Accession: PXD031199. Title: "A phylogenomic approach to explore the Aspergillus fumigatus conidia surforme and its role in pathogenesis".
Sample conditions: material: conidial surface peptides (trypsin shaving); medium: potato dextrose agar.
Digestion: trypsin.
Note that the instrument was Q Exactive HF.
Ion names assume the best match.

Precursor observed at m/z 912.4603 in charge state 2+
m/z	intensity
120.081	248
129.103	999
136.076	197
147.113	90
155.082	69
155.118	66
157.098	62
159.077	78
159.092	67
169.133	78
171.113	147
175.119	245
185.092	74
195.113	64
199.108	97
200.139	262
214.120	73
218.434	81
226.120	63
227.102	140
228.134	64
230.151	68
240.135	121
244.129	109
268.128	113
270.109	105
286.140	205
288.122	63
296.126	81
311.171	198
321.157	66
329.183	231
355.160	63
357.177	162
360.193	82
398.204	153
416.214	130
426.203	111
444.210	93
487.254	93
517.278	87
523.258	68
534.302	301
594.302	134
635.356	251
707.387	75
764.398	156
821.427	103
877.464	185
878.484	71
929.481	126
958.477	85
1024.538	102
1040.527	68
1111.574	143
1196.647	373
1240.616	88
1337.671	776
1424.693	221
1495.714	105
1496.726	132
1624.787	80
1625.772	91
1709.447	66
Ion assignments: imm(F) 120.08, imm(Y) 136.08, SP-CO internal 157.10, AS internal 159.08, TP-CO internal 171.11, y1 175.12, SP internal 185.09, TP internal 199.11, b2 200.14, PE internal 227.10, b3-H2O 311.17, y2-NH3 321.16, b3 329.18, PVY internal 360.19, KEAS internal 416.21, b5 487.25, y4-NH3 517.28, y4 534.30, y5 635.36, y6 764.40, y7 877.46, y8 1024.54, y9 1111.57, y10 1240.62, y11 1337.67, y12 1424.69, y13 1495.71, y13 13C 1496.73, y14 1624.79
Possible sequences:
1. AKEASPESFLETPVYR (99%)
Theoretical neutral mass: 1822.9101 Da | Precursor error: -2.2 ppm | Explained intensity: 53% | Cleavages seen: 12 of 15 | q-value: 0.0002 | Source protein: Laccase abr2 (abr2, E9RBR0) | Position in protein: 511-526 | Neutral mass: 1822.906 Da | Cleavage: one end was not made by the enzyme | Order not fixed by the main ion series: A1-K2, P13-Y15